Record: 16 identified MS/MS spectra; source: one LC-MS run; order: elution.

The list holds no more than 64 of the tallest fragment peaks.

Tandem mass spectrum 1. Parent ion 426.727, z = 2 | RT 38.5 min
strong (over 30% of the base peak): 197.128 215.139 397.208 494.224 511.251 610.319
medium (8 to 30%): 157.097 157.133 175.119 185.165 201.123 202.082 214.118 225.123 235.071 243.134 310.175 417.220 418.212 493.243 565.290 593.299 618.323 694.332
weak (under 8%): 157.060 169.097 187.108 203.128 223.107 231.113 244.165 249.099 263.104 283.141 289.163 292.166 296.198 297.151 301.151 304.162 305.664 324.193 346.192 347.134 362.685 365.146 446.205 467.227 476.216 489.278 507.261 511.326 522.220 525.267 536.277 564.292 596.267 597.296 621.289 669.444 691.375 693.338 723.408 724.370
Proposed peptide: ELVNSYK (prob. 99%)
Modified residues: none
Matched intensity: 60%
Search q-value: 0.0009
Peptide ends: one end was not made by the enzyme
Peaks accounted for: 202.082 -> NS internal, 214.118 -> VN internal, 215.139 -> a2, 225.123 -> b2-18, 243.134 -> b2, 283.141 -> VNS-18 internal, 292.166 -> y2-18, 297.151 -> y5-17^2, 301.151 -> VNS internal, 305.664 -> y5^2, 310.175 -> y2, 324.193 -> b3-18, 347.134 -> NSY-18 internal, 365.146 -> NSY internal, 397.208 -> y3, 418.212 -> p-17^2, 493.243 -> y4-18, 494.224 -> y4-17, 511.251 -> y4, 525.267 -> b5-18, 593.299 -> y5-17, 610.319 -> y5, 723.408 -> y6

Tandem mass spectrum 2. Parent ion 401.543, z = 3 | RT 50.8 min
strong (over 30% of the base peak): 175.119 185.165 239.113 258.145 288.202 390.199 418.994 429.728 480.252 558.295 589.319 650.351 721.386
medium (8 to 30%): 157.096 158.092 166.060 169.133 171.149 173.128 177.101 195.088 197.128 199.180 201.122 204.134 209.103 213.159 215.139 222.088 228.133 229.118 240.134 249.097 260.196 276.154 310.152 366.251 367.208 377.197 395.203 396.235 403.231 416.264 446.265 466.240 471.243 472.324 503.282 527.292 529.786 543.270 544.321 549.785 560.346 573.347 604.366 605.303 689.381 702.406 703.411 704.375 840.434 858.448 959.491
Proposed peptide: SGVTHAFLNEK (prob. 99%)
Modified residues: none
Matched intensity: 36%
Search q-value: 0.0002
Peptide ends: one end was not made by the enzyme
Peaks accounted for: 258.145 -> y2-18, 276.154 -> y2, 310.152 -> THA internal, 390.199 -> y3, 395.203 -> GVTH internal, 429.728 -> y7^2, 471.243 -> y8-18^2, 480.252 -> y8^2, 503.282 -> y4, 529.786 -> y9^2, 549.785 -> y10-17^2, 558.295 -> y10^2, 650.351 -> y5, 721.386 -> y6, 840.434 -> y7-18, 858.448 -> y7, 959.491 -> y8

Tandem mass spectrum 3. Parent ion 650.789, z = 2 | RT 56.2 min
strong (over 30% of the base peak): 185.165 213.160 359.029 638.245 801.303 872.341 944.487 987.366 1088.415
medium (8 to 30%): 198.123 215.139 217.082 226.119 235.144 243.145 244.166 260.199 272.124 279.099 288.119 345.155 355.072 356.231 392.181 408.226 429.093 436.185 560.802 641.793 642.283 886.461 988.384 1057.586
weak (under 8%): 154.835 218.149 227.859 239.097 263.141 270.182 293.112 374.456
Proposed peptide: VLTDAYSDC[Carbamidomethyl]EK (prob. 99%)
Modified residues: carbamidomethylation on C9
Matched intensity: 56%
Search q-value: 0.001
Peptide ends: one end was not made by the enzyme
Peaks accounted for: 185.165 -> a2, 213.160 -> b2, 215.139 -> LT internal, 217.082 -> TD internal, 288.119 -> TDA internal, 436.185 -> y3, 638.245 -> y5, 642.283 -> p-17^2, 801.303 -> y6, 872.341 -> y7, 987.366 -> y8, 1088.415 -> y9

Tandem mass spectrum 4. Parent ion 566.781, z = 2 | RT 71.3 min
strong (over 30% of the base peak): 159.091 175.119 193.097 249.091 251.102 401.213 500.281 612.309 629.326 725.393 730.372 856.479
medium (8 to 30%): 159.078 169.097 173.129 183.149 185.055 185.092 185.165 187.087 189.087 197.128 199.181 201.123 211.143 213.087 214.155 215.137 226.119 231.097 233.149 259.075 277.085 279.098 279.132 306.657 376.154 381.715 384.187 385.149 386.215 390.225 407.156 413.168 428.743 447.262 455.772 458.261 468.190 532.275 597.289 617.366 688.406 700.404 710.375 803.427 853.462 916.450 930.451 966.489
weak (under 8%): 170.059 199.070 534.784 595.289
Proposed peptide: DYQLPENPR selected as M+1 (prob. 90%)
Modified residues: none
Matched intensity: 18%
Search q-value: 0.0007
Peaks accounted for: 175.119 -> y1, 251.102 -> a2, 279.098 -> b2, 306.657 -> y5^2, 386.215 -> y3, 407.156 -> b3, 595.289 -> y5-17, 612.309 -> y5, 725.393 -> y6

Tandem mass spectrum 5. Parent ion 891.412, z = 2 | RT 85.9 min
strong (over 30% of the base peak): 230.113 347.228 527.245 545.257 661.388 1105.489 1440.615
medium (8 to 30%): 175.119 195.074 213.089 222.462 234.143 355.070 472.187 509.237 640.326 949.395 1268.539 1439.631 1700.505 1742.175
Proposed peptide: TQIGNYGVNDEDIESK (prob. 90%)
Modified residues: none
Matched intensity: 41%
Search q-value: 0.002
Peptide ends: one end was not made by the enzyme
Peaks accounted for: 213.089 -> b2-17, 230.113 -> b2, 234.143 -> y2, 949.395 -> y8, 1105.489 -> y10, 1268.539 -> y11, 1439.631 -> y13

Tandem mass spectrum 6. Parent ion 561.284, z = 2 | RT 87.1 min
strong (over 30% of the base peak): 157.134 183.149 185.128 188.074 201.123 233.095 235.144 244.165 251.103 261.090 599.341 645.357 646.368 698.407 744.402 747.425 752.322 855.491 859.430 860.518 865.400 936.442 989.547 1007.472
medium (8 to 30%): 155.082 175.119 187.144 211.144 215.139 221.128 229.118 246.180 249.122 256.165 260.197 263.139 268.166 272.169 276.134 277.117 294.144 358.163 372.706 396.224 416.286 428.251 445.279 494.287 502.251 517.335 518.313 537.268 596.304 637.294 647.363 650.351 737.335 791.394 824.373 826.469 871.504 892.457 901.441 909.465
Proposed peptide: YVDPEFVPR (prob. 85%); or anything else (prob. 15%)
Modified residues: none
Matched intensity: 13%
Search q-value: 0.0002
Peptide ends: one end was not made by the enzyme
Peaks accounted for: 175.119 -> y1, 235.144 -> a2, 263.139 -> b2, 272.169 -> y2, 372.706 -> y6^2, 518.313 -> y4, 744.402 -> y6, 859.430 -> y7

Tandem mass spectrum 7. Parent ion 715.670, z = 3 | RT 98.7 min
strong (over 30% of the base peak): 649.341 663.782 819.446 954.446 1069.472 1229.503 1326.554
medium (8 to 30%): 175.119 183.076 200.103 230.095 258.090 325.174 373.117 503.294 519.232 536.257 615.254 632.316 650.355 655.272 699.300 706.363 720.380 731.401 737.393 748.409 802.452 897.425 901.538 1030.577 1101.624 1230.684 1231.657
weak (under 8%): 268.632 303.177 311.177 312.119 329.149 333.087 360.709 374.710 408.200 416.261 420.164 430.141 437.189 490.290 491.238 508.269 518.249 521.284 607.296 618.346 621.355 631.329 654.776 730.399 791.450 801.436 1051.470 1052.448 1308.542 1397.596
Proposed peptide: QGHNVIVAPC[Carbamidomethyl]N[Deamidated]GC[Carbamidomethyl]SFSLQR (prob. 99%)
Modified residues: carbamidomethylation on C10, deamidation on N11 and carbamidomethylation on C13
Matched intensity: 77%
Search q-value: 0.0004
Peaks accounted for: 175.119 -> y1, 230.095 -> PC[Carbamidomethyl]-28 internal, 258.090 -> PC[Carbamidomethyl] internal, 268.632 -> b5^2, 303.177 -> y2, 325.174 -> b6^2, 333.087 -> C[Carbamidomethyl]N[Deamidated]G internal, 373.117 -> PC[Carbamidomethyl]N[Deamidated] internal, 374.710 -> b7^2, 408.200 -> GHNV internal, 416.261 -> y3, 420.164 -> b4-17, 430.141 -> PC[Carbamidomethyl]N[Deamidated]G internal, 437.189 -> b4, 503.294 -> y4, 518.249 -> b5-18, 519.232 -> b5-17, 536.257 -> b5, 615.254 -> y10^2, 631.329 -> b6-18, 632.316 -> b6-17, 649.341 -> b6, 654.776 -> y11-18^2, 655.272 -> y11-17^2, 663.782 -> y11^2, 699.300 -> y12^2, 730.399 -> b7-18, 737.393 -> y6, 748.409 -> b7, 791.450 -> a8, 801.436 -> b8-18, 819.446 -> b8, 897.425 -> y7, 954.446 -> y8, 1051.470 -> y9-18, 1052.448 -> y9-17, 1069.472 -> y9, 1229.503 -> y10, 1308.542 -> y11-18, 1326.554 -> y11, 1397.596 -> y12

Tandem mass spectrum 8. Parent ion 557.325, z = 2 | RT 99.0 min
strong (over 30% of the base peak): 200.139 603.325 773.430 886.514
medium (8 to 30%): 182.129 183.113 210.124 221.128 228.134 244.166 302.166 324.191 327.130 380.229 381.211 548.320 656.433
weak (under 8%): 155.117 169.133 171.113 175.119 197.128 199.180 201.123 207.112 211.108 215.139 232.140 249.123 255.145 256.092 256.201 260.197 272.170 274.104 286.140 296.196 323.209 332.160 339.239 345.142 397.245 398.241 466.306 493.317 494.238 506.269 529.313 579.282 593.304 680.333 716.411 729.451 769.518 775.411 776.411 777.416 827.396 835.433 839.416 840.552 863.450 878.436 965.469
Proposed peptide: QVIGIPYAPR (prob. 99%)
Modified residues: none
Matched intensity: 63%
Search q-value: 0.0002
Peptide ends: one end was not made by the enzyme
Peaks accounted for: 171.113 -> IG internal, 175.119 -> y1, 200.139 -> a2, 210.124 -> b2-18, 211.108 -> b2-17, 228.134 -> b2, 255.145 -> y2-17, 272.170 -> y2, 302.166 -> y5^2, 323.209 -> b3-18, 324.191 -> b3-17, 332.160 -> PYA internal, 380.229 -> b4-18, 381.211 -> b4-17, 398.241 -> b4, 493.317 -> b5-18, 506.269 -> y4, 548.320 -> p-18^2, 603.325 -> y5, 716.411 -> y6, 773.430 -> y7, 886.514 -> y8

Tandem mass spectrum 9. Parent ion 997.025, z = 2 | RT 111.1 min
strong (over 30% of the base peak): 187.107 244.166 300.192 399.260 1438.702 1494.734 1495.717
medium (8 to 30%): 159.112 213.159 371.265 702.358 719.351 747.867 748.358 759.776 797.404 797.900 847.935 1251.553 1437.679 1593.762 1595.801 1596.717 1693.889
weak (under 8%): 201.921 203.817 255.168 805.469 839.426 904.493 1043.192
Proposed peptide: SVIVVGPELQMHQC[Carbamidomethyl]GLPK selected as M+1 (prob. 90%)
Modified residues: carbamidomethylation on C14
Matched intensity: 67%
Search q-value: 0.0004
Peaks accounted for: 159.112 -> a2, 187.107 -> b2, 213.159 -> VI internal, 244.166 -> y2, 300.192 -> b3, 371.265 -> a4, 399.260 -> b4, 702.358 -> y6, 719.351 -> y12^2, 747.867 -> y13^2, 797.404 -> y14^2, 797.900 -> y14^2 iso1, 839.426 -> y7, 1437.679 -> y12, 1494.734 -> y13, 1593.762 -> y14

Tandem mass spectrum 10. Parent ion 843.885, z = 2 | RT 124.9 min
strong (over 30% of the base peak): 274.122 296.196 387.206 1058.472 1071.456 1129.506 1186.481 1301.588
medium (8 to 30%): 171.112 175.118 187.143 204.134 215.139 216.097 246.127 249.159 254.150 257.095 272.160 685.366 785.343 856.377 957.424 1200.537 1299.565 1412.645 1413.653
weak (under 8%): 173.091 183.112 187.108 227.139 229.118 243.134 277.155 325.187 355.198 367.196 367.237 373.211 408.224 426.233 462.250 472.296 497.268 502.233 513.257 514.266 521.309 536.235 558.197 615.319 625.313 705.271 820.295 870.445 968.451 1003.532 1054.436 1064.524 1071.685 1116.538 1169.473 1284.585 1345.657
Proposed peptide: LC[Carbamidomethyl]LIDPGNC[Carbamidomethyl]EFYGK selected as M+1 (prob. 99%)
Modified residues: carbamidomethylation on C2 and carbamidomethylation on C9
Matched intensity: 42%
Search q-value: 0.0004
Peaks accounted for: 187.108 -> y2-17, 204.134 -> y2, 229.118 -> ID internal, 246.127 -> a2, 274.122 -> b2, 367.196 -> y3, 387.206 -> b3, 502.233 -> C[Carbamidomethyl]LID internal, 514.266 -> y4, 536.235 -> y9^2, 558.197 -> PGNC[Carbamidomethyl]E internal, 615.319 -> b5, 1054.436 -> y9-17, 1071.456 -> y9, 1186.481 -> y10, 1299.565 -> y11, 1412.645 -> y12, 1413.653 -> y12 iso1

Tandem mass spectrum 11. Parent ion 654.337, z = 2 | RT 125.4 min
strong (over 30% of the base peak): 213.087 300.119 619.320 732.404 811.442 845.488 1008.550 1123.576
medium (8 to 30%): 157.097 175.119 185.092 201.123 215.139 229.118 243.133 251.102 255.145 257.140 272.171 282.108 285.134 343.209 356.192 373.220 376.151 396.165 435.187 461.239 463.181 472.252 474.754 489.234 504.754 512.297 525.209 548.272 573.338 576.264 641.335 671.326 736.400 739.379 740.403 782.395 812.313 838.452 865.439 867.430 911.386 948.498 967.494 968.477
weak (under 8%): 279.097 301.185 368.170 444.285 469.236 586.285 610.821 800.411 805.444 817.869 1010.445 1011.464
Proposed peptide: SPDYLLFEAPR (prob. 99%)
Modified residues: none
Matched intensity: 57%
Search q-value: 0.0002
Peptide ends: one end was not made by the enzyme
Peaks accounted for: 157.097 -> a2, 175.119 -> y1, 185.092 -> b2, 213.087 -> PD internal, 251.102 -> DY-28 internal, 255.145 -> y2-17, 272.171 -> y2, 279.097 -> DY internal, 282.108 -> b3-18, 300.119 -> b3, 343.209 -> y3, 376.151 -> PDY internal, 435.187 -> a4, 461.239 -> LFEA internal, 463.181 -> b4, 472.252 -> y4, 489.234 -> PDYL internal, 548.272 -> a5, 576.264 -> b5, 610.821 -> y10^2, 619.320 -> y5, 732.404 -> y6, 845.488 -> y7, 1008.550 -> y8, 1123.576 -> y9

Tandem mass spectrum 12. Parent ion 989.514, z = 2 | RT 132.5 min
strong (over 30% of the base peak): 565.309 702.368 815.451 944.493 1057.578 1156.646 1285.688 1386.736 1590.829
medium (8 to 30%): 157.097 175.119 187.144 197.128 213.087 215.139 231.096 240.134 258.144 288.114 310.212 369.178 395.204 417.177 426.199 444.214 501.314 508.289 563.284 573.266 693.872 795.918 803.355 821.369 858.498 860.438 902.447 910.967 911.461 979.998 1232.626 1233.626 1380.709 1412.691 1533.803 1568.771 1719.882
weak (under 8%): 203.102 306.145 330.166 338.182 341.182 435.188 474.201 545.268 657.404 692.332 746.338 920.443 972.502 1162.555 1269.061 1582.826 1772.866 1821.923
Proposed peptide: GVTEGFTEVLEIHGLGYR selected as M+1 (prob. 99%)
Modified residues: none
Matched intensity: 77%
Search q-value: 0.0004
Peaks accounted for: 157.097 -> b2, 175.119 -> y1, 203.102 -> TE-28 internal, 213.087 -> TE-18 internal, 231.096 -> TE internal, 240.134 -> b3-18, 258.144 -> b3, 306.145 -> GFT internal, 330.166 -> VTE internal, 338.182 -> y2, 369.178 -> b4-18, 395.204 -> y3, 426.199 -> b5-18, 435.188 -> TEGF internal, 508.289 -> y4, 565.309 -> y5, 573.266 -> b6-18, 693.872 -> y12^2, 702.368 -> y6, 795.918 -> y14^2, 803.355 -> b8-18, 815.451 -> y7, 821.369 -> b8, 860.438 -> y15^2, 902.447 -> y16-17^2, 910.967 -> y16^2, 911.461 -> y16^2 iso1, 920.443 -> b9, 944.493 -> y8, 979.998 -> p-18^2, 1057.578 -> y9, 1156.646 -> y10, 1162.555 -> b11, 1285.688 -> y11, 1386.736 -> y12, 1533.803 -> y13, 1590.829 -> y14, 1719.882 -> y15

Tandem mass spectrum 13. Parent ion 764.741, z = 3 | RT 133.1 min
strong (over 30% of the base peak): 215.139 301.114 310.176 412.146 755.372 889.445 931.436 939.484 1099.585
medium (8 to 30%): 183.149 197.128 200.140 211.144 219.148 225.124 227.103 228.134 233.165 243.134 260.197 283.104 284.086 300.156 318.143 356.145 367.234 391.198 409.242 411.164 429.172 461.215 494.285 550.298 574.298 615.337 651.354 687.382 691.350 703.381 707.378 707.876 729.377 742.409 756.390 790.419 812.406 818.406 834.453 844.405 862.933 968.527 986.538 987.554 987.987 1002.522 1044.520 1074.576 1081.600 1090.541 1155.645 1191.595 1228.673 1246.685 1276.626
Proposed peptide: EIGLPPHEILFISDNPEELK selected as M+2 (prob. 99%)
Modified residues: none
Matched intensity: 38%
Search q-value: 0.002
Peaks accounted for: 215.139 -> a2, 225.124 -> b2-18, 243.134 -> b2, 260.197 -> y2, 300.156 -> b3, 356.145 -> PEE internal, 461.215 -> PPHE internal, 574.298 -> PPHEI internal, 615.337 -> y5, 687.382 -> PPHEIL internal, 729.377 -> y6, 844.405 -> y7, 931.436 -> y8, 939.484 -> y16^2, 968.527 -> b9-18, 986.538 -> b9, 1044.520 -> y9, 1081.600 -> b10-18, 1191.595 -> y10, 1228.673 -> b11-18, 1246.685 -> b11

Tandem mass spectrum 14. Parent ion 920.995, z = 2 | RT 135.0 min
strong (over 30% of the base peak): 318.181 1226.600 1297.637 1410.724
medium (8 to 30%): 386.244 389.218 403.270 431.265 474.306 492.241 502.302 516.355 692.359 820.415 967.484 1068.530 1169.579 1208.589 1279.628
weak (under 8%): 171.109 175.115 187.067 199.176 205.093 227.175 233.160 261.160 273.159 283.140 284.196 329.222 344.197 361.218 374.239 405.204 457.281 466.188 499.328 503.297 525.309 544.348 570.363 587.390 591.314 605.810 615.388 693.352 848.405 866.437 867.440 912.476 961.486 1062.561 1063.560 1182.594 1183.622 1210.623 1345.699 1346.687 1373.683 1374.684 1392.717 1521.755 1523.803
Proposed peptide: LGFLLAGTTFQTVSTER (prob. 99%)
Modified residues: none
Matched intensity: 74%
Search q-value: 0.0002
Peptide ends: one end was not made by the enzyme
Peaks accounted for: 227.175 -> LL internal, 261.160 -> FL internal, 318.181 -> b3, 403.270 -> a4, 431.265 -> b4, 492.241 -> y4, 516.355 -> a5, 544.348 -> b5, 587.390 -> a6, 591.314 -> y5, 615.388 -> b6, 692.359 -> y6, 820.415 -> y7, 912.476 -> p-17^2, 967.484 -> y8, 1068.530 -> y9, 1169.579 -> y10, 1208.589 -> y11-18, 1226.600 -> y11, 1279.628 -> y12-18, 1297.637 -> y12, 1392.717 -> y13-18, 1410.724 -> y13, 1523.803 -> y14

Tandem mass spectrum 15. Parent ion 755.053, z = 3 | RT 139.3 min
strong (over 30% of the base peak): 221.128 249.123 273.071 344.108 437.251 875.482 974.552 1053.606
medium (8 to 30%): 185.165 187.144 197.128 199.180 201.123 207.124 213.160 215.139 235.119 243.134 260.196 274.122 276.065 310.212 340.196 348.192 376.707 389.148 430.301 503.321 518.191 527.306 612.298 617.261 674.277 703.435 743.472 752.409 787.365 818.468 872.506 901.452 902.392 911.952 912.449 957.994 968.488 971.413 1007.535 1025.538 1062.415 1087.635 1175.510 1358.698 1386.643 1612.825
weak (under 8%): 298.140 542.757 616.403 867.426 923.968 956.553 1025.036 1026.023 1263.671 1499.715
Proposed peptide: LC[Carbamidomethyl]DEVGIDC[Carbamidomethyl]ILVGDSLGTVVK selected as M+1 (prob. 99%)
Modified residues: carbamidomethylation on C2 and carbamidomethylation on C9
Matched intensity: 32%
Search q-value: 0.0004
Peaks accounted for: 215.139 -> y4-17^2, 274.122 -> b2, 389.148 -> b3, 503.321 -> y5, 518.191 -> b4, 616.403 -> y6, 617.261 -> b5, 674.277 -> b6, 703.435 -> y7, 787.365 -> b7, 818.468 -> y8, 875.482 -> y9, 902.392 -> b8, 974.552 -> y10, 1062.415 -> b9, 1087.635 -> y11, 1175.510 -> b10

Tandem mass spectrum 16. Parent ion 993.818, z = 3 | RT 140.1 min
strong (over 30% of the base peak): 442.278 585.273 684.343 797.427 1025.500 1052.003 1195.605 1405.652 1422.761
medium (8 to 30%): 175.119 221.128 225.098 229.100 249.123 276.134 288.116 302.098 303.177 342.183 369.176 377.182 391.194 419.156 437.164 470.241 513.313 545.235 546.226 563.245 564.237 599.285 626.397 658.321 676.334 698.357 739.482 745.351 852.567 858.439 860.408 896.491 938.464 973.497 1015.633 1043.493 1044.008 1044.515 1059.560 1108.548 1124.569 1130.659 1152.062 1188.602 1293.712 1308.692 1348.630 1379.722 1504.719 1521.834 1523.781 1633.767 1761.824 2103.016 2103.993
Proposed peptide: GAFTGEISIPMLQEVGC[Carbamidomethyl]EYVIVGHSER selected as M+1 (prob. 99%)
Modified residues: carbamidomethylation on C17
Matched intensity: 57%
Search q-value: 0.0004
Peaks accounted for: 175.119 -> y1, 221.128 -> FT-28 internal, 225.098 -> HS internal, 229.100 -> PM internal, 249.123 -> FT internal, 276.134 -> b3, 342.183 -> IPM internal, 377.182 -> b4, 391.194 -> y3, 470.241 -> PMLQ internal, 545.235 -> b6-18, 563.245 -> b6, 585.273 -> y5, 599.285 -> PMLQE internal, 658.321 -> b7-18, 676.334 -> b7, 684.343 -> y6, 698.357 -> PMLQEV internal, 745.351 -> b8-18, 797.427 -> y7, 858.439 -> b9-18, 896.491 -> y8, 973.497 -> b10, 1043.493 -> y18-17^2, 1052.003 -> y18^2, 1059.560 -> y9, 1108.548 -> y19^2, 1152.062 -> y20^2, 1188.602 -> y10, 1348.630 -> y11, 1405.652 -> y12, 1504.719 -> y13, 1633.767 -> y14, 1761.824 -> y15, 2103.016 -> y18

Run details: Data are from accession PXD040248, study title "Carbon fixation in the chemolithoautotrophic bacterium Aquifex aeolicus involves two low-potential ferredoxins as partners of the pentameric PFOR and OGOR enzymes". The sample was obtained from Aquifex aeolicus. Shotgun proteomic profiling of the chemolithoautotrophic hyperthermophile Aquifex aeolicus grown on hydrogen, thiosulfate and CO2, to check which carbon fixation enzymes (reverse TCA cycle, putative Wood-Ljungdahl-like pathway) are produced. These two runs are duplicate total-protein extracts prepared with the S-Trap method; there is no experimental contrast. Experimental condition: strain: VF5; material: cells; medium: SME mineral medium with thiosulfate under H2/CO2; time: late exponential phase; extract: total protein extract (5% SDS), S-Trap digestion. Digestion enzyme: trypsin. Measured on Q Exactive (HCD).